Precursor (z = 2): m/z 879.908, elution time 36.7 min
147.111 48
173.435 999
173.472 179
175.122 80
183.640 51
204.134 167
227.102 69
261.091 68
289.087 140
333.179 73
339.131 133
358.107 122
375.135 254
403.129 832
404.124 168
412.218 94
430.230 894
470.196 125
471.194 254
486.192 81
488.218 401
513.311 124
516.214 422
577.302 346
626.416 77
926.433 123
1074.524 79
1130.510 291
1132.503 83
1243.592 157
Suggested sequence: [Acetyl]-MDNILGFGYEFPEGK (strong, 90%)
Mods: acetylation on the N-terminus
Elemental formula: C81H115N17O25S
Backbone bonds with an ion: 10 of 14
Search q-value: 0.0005
Protein match: YARHG domain-containing protein (HMPREF0397_1238, D5RDF3)
Organism: Fusobacterium nucleatum
Measured neutral mass: 1757.801 Da
Order not fixed by the main ion series: M1-D2, G6-F7, G8-E10
Peak assignments: 430.230: y4 | 403.129: b3 | 516.214: b4 | 488.218: a4 | 577.302: y5 | 1130.510: y10 | 375.135: a3 | 204.134: y2 | 1243.592: y11 | 289.087: b2 | 926.433: y8 | 412.218: y4-H2O | 333.179: y3 | 227.102: PE internal | 261.091: a2 | 147.111: y1

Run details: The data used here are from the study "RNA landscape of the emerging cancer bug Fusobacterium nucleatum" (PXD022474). The origin of the sample is Fusobacterium nucleatum subsp. nucleatum ATCC 23726. Experimental condition: strain: ATCC 23726. The digest was prepared with trypsin. Instrument and fragmentation method: Orbitrap Fusion, HCD.